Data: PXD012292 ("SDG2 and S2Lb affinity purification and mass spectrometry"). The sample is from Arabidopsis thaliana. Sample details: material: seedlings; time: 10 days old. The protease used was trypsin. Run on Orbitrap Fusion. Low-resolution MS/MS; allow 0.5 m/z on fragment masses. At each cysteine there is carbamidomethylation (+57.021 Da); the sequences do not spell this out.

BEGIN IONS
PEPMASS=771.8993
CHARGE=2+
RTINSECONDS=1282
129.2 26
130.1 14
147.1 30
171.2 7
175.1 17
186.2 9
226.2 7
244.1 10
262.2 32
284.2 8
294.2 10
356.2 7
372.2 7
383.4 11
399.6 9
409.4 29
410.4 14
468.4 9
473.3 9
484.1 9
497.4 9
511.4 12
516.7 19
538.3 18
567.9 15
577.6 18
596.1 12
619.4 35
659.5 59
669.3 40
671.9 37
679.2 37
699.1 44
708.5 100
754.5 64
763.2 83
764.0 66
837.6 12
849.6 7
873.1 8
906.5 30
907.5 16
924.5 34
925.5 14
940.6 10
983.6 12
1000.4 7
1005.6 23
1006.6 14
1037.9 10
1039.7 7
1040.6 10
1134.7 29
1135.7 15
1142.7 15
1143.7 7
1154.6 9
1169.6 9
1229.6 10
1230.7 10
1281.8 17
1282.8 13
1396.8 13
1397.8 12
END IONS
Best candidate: KGQSHVEASPLFDK
Estimated confidence: firm, 99%
Could also be: none
Mods: none | Molecular formula: C68H107N19O22 | Explained intensity: 49% | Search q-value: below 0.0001
Fragment ions: 763.2 [precursor-H2O 2+], 699.1 [b13 2+ or y13-H2O 2+], 679.2 [y12 2+], 619.4 [y5], 924.5 [b9], 262.2 [y2], 147.1 [y1], 906.5 [y8], 1134.7 [b11], 409.4 [y3], 129.2 [y1-H2O], 1005.6 [y9], 538.3 [b5], 1281.8 [b12], 567.9 [b11 2+], 1135.7 [b11 isotope], 1142.7 [y10], 925.5 [b9 isotope], 1006.6 [y9 isotope], 1282.8 [b12 isotope], 1396.8 [b13], 511.4 [b10 2+], 837.6 [b8], 1397.8 [b13 isotope], 244.1 [y2-H2O], 1229.6 [y11], 186.2 [b2], 1143.7 [y10 isotope]